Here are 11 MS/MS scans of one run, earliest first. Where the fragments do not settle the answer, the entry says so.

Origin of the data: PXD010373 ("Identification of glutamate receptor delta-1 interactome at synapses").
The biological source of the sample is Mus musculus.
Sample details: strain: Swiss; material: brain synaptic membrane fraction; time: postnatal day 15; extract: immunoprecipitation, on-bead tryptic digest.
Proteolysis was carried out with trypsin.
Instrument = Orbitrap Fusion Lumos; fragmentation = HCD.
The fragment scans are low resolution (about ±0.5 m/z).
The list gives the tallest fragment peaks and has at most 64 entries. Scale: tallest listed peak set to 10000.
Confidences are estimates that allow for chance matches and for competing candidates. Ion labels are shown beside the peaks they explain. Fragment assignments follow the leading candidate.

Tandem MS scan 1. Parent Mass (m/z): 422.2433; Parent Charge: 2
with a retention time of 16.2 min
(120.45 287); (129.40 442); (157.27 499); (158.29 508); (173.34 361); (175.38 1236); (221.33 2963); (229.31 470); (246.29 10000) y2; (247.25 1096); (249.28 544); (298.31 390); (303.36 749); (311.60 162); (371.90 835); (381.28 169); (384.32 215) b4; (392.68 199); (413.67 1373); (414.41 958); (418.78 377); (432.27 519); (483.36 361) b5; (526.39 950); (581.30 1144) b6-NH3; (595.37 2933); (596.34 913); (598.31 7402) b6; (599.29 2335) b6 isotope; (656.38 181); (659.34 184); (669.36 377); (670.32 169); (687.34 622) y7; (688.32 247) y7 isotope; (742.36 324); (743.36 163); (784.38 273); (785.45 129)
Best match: RLGGVDAR
Confidence: 90%
Not ruled out: -
Modified residues: none; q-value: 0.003; Order taken from the database: L2-G4, A7-R8

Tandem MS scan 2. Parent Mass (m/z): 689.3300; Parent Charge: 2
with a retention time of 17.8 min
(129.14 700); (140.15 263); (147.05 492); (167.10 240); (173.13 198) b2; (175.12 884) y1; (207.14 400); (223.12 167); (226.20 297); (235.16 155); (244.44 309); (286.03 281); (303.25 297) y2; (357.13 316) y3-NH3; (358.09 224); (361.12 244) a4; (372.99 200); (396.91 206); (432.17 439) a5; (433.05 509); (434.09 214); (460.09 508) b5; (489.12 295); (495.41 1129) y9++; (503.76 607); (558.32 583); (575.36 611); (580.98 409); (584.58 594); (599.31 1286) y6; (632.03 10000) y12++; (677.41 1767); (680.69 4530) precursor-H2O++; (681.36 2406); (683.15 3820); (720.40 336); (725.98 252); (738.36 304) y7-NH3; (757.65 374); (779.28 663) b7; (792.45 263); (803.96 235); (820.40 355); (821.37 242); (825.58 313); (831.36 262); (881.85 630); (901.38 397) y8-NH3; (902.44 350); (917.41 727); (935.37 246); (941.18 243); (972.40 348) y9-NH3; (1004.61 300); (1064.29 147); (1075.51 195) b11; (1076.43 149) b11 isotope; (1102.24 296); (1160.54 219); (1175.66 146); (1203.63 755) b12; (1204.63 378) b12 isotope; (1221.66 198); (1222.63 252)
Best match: DGSEAYRPGAAQR
Confidence: 95%
Not ruled out: -
Modified residues: none; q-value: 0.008; Order taken from the database: S3-E4, Y6-R7, P8-A11

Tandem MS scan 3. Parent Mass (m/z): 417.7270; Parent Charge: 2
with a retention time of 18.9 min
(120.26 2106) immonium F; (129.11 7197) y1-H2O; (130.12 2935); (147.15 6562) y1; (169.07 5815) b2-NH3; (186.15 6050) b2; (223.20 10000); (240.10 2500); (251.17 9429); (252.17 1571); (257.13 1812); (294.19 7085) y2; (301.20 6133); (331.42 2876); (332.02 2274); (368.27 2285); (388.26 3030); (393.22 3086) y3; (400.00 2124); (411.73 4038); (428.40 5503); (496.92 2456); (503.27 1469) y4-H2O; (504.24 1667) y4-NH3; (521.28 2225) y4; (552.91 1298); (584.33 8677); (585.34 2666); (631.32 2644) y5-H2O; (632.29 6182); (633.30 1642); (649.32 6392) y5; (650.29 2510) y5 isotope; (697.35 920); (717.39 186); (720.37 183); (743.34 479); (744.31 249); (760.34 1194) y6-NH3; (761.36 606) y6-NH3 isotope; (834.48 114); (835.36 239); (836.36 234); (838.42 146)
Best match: GQQQVFK
Confidence: 95%
Not ruled out: -
Modified residues: none; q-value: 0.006; Order taken from the database: G1-Q2

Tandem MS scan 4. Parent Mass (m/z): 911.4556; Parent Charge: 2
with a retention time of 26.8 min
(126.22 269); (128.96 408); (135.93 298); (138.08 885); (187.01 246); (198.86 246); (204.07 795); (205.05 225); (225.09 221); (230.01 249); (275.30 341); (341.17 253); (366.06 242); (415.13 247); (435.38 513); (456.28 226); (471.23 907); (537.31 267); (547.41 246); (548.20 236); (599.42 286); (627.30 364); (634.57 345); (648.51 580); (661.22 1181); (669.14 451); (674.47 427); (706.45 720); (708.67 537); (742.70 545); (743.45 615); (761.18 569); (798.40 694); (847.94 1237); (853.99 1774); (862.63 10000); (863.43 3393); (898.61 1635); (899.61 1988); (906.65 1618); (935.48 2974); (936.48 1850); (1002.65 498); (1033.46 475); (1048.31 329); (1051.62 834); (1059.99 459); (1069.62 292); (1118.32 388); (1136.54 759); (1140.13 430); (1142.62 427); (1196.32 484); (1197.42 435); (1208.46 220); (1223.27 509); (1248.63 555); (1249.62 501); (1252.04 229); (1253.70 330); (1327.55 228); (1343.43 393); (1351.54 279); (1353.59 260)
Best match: no peptide assigned

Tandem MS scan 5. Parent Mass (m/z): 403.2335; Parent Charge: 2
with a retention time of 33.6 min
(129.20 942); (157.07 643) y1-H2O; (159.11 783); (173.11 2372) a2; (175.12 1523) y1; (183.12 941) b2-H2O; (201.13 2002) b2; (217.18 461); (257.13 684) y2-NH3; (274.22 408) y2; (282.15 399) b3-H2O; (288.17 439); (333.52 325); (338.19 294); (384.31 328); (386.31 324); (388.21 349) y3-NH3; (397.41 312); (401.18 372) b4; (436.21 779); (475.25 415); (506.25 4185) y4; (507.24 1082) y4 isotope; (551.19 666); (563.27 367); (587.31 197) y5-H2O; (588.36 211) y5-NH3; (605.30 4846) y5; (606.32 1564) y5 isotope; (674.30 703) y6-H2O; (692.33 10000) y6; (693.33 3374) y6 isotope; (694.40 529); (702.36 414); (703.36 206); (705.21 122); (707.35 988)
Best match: ISVTMVR
Confidence: 98%
Not ruled out: -
Modified residues: none; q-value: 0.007; Order taken from the database: none

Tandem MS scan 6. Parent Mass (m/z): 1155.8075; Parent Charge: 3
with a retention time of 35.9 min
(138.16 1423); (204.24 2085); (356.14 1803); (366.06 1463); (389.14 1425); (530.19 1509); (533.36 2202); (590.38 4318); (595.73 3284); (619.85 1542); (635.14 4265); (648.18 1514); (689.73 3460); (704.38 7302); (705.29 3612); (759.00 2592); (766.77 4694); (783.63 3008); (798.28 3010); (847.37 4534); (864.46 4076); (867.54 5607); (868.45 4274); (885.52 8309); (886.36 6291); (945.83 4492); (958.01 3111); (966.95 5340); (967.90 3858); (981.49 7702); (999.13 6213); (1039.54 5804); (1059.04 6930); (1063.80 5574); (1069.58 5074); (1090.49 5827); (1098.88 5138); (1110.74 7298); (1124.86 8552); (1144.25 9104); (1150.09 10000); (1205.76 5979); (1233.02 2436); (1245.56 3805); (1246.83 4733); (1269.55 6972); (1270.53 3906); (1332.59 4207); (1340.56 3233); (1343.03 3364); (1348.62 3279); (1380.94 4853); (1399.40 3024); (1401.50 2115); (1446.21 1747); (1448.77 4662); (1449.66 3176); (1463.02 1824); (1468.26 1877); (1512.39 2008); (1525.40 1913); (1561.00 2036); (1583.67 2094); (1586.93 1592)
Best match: unidentified

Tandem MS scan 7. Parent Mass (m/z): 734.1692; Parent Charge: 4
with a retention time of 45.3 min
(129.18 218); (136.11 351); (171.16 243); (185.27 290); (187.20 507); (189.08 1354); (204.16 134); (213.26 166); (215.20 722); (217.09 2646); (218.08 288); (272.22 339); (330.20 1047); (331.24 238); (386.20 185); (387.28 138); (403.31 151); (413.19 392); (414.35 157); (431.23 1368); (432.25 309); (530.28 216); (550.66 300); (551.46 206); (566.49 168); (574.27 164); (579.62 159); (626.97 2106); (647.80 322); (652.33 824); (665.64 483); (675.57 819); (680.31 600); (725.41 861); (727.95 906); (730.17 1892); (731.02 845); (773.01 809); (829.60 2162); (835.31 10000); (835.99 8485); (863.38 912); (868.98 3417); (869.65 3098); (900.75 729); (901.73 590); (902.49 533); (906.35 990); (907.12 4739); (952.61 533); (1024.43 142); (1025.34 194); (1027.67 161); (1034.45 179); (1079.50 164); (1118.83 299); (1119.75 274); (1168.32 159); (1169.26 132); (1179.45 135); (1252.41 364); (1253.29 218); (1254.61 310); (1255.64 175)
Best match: no peptide assigned

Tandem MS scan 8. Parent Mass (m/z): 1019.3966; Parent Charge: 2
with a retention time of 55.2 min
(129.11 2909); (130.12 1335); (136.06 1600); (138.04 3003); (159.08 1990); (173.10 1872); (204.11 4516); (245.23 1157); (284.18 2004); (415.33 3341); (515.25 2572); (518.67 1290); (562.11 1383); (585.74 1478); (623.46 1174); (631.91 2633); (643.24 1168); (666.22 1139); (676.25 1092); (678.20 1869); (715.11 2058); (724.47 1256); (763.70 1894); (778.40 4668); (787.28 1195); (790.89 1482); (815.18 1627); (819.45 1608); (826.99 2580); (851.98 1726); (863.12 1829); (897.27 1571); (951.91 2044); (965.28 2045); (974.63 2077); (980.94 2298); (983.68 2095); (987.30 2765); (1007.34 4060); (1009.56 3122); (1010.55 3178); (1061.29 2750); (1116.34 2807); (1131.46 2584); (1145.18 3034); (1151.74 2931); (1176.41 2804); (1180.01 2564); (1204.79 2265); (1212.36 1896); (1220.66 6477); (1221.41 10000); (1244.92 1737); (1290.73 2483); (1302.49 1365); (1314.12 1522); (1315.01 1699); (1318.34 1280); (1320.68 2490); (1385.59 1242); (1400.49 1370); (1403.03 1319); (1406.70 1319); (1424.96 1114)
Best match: unassigned

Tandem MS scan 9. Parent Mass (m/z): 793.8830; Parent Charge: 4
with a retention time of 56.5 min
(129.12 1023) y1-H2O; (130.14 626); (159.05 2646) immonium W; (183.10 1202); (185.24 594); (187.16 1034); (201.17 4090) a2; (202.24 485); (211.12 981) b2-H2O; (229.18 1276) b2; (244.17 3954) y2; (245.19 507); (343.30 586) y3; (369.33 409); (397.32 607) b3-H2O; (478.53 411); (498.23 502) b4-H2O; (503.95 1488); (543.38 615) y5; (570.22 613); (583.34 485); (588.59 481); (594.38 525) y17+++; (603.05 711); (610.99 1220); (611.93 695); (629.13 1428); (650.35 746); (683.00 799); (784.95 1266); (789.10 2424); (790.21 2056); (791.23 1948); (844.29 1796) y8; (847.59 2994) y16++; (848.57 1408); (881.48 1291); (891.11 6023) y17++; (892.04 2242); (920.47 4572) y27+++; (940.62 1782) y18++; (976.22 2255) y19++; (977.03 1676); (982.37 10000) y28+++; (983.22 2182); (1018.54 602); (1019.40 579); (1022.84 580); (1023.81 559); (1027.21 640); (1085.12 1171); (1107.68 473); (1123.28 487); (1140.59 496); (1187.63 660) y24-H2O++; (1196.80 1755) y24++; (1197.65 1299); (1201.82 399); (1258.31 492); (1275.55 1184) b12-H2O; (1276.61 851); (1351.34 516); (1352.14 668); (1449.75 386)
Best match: EVWTQHPGEGTAVSGGSEEKDFSDVTVVPK
Confidence: 90%
Not ruled out: -
Modified residues: none; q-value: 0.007; Order taken from the database: E1-V2, T4-H6, P7-T11, G15-F22, S23-V25, T26-V27, P29-K30

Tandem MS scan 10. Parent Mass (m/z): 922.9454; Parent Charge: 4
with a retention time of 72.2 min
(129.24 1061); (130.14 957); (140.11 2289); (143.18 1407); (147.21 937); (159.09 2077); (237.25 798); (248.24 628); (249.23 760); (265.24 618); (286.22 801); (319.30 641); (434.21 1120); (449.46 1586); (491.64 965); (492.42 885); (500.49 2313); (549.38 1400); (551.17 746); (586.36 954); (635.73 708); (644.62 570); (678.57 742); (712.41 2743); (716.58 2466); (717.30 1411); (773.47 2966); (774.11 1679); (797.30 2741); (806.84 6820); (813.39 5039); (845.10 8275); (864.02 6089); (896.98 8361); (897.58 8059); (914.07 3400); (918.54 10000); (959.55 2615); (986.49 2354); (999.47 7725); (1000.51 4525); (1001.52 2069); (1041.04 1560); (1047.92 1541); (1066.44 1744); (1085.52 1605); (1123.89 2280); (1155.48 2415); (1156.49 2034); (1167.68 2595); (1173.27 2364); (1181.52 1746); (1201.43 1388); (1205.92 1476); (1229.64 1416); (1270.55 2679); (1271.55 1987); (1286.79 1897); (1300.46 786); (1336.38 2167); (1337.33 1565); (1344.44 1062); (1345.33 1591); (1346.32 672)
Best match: unknown

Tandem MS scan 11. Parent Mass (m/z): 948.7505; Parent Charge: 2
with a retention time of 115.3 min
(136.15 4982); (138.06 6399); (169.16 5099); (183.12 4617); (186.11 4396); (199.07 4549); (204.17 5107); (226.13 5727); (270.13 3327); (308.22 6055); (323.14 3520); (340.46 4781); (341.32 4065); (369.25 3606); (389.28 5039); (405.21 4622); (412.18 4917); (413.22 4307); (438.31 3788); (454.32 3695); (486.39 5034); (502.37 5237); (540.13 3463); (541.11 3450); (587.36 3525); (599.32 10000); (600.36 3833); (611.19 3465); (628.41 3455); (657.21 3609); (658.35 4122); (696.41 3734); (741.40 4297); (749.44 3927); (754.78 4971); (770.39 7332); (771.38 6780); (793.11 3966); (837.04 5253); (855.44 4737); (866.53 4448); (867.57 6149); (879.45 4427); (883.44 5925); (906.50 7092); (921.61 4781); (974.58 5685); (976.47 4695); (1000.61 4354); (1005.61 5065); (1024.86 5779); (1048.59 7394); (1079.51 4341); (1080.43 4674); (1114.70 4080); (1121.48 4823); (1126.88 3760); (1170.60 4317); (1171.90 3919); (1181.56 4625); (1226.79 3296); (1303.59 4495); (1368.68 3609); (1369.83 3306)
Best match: not identified